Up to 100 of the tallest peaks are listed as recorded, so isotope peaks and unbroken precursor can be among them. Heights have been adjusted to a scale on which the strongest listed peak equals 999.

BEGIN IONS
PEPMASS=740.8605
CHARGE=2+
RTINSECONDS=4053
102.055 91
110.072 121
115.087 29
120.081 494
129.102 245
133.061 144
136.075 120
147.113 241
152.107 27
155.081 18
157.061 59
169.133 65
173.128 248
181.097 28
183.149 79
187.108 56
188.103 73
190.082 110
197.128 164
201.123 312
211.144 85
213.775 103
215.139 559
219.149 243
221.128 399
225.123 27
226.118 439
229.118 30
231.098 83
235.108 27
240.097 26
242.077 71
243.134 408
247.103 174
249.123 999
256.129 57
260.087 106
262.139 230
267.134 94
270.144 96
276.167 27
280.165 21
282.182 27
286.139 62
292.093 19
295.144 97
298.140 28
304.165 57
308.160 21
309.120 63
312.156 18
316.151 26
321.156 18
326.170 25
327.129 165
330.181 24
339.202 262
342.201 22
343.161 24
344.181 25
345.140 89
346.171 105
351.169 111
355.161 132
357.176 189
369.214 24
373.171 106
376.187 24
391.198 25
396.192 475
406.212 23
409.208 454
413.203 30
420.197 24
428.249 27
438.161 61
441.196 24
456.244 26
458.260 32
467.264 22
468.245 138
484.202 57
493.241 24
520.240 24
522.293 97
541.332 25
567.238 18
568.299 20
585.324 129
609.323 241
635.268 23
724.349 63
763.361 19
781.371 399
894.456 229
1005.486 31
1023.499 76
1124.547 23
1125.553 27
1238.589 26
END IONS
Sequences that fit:
* LENTEIGDSIFDK	99%
Mods: none
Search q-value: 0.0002
Protein match: Phosphoglycerate kinase (PGK1, P00560)
Organism: Saccharomyces cerevisiae
Residues whose order the peaks leave open: L1-E2
Fragment matches: imm(E) at 102.055; imm(F) at 120.081; y1-H2O at 129.102; y1 at 147.113; a2 at 215.139; b2-H2O at 225.123; int(GDS-H2O) at 242.077; b2 at 243.134; int(GDS) at 260.087; y2 at 262.139; int(IGD) at 286.139; int(DSI-H2O) at 298.140; int(DSI) at 316.151; int(TEI-H2O) at 326.170; int(ENT-H2O) at 327.129; int(TEI) at 344.181; int(ENT) at 345.140; b3 at 357.176; int(IGDS) at 373.171; int(IFD) at 376.187; y3-H2O at 391.198; y3 at 409.208; b4-NH3 at 441.196; y4 at 522.293; y5 at 609.323; y6 at 724.349; y7-H2O at 763.361; y7 at 781.371; y8 at 894.456; y9-H2O at 1005.486; y9 at 1023.499; y10 at 1124.547; y10 iso1 at 1125.553; y11 at 1238.589

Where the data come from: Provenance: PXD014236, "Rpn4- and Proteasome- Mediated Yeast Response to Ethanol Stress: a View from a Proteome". The sample originates from Saccharomyces cerevisiae. Sample details: medium: YPD. The protein sample was treated with trypsin for digestion. What were the spectra measured on? Q Exactive HF.